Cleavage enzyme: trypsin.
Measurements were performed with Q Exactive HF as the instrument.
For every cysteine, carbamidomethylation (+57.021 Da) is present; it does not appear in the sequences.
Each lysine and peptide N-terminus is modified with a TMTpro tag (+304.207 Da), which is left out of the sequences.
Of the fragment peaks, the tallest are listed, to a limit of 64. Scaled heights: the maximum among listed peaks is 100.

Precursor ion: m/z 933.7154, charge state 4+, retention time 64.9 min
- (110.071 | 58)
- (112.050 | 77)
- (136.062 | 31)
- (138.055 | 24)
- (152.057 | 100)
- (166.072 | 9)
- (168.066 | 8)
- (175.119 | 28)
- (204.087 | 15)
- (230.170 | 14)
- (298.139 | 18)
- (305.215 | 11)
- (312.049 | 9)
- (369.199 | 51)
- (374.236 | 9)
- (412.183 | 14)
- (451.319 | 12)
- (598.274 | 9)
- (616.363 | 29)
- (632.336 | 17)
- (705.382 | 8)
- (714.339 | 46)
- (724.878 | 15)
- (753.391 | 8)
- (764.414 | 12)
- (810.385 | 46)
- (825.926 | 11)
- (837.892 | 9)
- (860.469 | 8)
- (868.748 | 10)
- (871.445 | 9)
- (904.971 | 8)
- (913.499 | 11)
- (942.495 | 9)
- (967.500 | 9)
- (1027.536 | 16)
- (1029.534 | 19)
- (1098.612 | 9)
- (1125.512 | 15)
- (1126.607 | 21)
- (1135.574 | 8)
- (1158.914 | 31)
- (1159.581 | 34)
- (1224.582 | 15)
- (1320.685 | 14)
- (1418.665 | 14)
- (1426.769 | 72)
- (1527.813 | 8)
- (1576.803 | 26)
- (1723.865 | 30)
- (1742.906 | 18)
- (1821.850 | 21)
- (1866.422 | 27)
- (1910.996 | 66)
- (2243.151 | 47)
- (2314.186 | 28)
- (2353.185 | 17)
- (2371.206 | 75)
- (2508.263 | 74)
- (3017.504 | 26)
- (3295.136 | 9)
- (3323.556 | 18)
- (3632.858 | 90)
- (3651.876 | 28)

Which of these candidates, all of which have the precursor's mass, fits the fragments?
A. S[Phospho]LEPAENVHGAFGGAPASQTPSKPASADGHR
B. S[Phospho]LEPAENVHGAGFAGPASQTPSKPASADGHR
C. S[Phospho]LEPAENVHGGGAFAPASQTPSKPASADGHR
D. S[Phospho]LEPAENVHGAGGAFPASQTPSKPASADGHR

Best fit: D

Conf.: 99%
What each peak is:
* 175.119 = y1
* 369.199 = y3
* 810.385 = y8
* 1426.769 = y11
* 1527.813 = y12
* 764.414 = y12++
* 1742.906 = y14
* 1910.996 = y16
* 1029.534 = y17++
* 2243.151 = y20
* 2314.186 = y21
* 2371.206 = y22
* 2508.263 = y23
* 714.339 = b3
* 1125.512 = b7
* 1224.582 = b8
* 1418.665 = b10
* 837.892 = b14++
* 1821.850 = b15
* 705.382 = y11-NH3++
* 2353.185 = y22-H2O
* 616.363 = b3-H3PO4
* 913.499 = b6-H3PO4
* 1027.536 = b7-H3PO4
* 1126.607 = b8-H3PO4
* 632.336 = b9-H3PO4++
* 1320.685 = b10-H3PO4
* 724.878 = b12-H3PO4++
* 753.391 = b13-H3PO4++
* 1576.803 = b14-H3PO4
* 1723.865 = b15-H3PO4
* 1866.422 = p++
* 298.139 = internal EPA
* 412.183 = internal PAEN
* 110.071 = Imm-H
* 305.215 = cleaved tag